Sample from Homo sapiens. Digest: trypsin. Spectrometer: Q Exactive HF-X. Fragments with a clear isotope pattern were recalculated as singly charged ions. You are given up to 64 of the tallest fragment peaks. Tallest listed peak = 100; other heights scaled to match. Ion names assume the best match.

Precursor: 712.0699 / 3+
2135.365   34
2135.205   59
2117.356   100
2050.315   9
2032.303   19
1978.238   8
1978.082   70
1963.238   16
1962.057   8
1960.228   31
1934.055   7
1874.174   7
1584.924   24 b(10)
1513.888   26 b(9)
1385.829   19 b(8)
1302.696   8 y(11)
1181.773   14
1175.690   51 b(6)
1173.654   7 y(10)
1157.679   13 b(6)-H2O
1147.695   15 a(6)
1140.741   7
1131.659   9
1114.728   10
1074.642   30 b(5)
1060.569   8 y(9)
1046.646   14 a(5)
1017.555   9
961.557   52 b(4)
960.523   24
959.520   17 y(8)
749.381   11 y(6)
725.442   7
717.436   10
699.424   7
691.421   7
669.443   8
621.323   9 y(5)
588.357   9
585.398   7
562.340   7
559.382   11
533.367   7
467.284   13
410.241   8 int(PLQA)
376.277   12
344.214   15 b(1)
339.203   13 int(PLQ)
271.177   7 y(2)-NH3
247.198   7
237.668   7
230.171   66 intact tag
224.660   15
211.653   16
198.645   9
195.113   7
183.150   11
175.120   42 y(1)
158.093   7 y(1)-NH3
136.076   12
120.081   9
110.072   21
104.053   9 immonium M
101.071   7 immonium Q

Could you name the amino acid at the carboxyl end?
R (arginine).

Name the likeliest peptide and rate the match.
[+229.1629]-NMK[+229.1629]ELTPLQAMMLR
Assignment confidence: 0.99

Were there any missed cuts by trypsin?
Cleavage did not occur after K3; the total is 1.